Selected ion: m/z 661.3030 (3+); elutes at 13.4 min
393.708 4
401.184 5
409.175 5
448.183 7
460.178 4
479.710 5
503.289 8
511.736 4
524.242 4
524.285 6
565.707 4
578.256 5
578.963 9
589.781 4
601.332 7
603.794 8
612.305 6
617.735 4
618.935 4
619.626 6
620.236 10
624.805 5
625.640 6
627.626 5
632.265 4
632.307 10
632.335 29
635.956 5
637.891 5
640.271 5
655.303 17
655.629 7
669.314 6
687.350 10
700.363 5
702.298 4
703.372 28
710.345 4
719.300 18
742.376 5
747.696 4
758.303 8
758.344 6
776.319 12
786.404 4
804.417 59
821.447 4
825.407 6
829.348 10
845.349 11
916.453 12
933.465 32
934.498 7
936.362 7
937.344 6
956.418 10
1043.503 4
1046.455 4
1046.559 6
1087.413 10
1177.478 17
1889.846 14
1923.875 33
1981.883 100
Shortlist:
1) (+43.01)-KM(+15.99)EDGVGC(+57.02)LETAEEAKR | 80%
Ions assigned:
393.708 4 y7-18^2
401.184 5 unassigned
409.175 5 unassigned
448.183 7 b3
460.178 4 unassigned
479.710 5 unassigned
503.289 8 y4
511.736 4 unassigned
524.242 4 unassigned
524.285 6 unassigned
565.707 4 unassigned
578.256 5 unassigned
578.963 9 unassigned
589.781 4 unassigned
601.332 7 unassigned
603.794 8 y10^2
612.305 6 unassigned
617.735 4 unassigned
618.935 4 unassigned
619.626 6 unassigned
620.236 10 b5
624.805 5 unassigned
625.640 6 unassigned
627.626 5 unassigned
632.265 4 unassigned
632.307 10 y11^2
632.335 29 y5
635.956 5 unassigned
637.891 5 unassigned
640.271 5 b11^2
655.303 17 parent-18^3
655.629 7 parent-17^3
669.314 6 unassigned
687.350 10 unassigned
700.363 5 unassigned
702.298 4 unassigned
703.372 28 y6
710.345 4 y13^2
719.300 18 b6
742.376 5 unassigned
747.696 4 unassigned
758.303 8 b7-18
758.344 6 unassigned
776.319 12 b7
786.404 4 y7-18
804.417 59 y7
821.447 4 unassigned
825.407 6 unassigned
829.348 10 unassigned
845.349 11 unassigned
916.453 12 y8-17
933.465 32 y8
934.498 7 unassigned
936.362 7 b8
937.344 6 unassigned
956.418 10 unassigned
1043.503 4 unassigned
1046.455 4 unassigned
1046.559 6 y9
1087.413 10 unassigned
1177.478 17 unassigned
1889.846 14 unassigned
1923.875 33 unassigned
1981.883 100 parent

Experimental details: The sample was prepared from Mus musculus. Proteins interacting with YBX1 were immunoprecipitated from total lysate of mouse bone marrow myeloma cells using a YBX1 antibody and identified by mass spectrometry. Sample details: material: bone marrow myeloma cells; treatment: immunoprecipitation with anti-YBX1 antibody; extract: YBX1 immunoprecipitate, in-gel trypsin digest. The protease used was trypsin. Instrument and fragmentation method: Q Exactive HF, CID.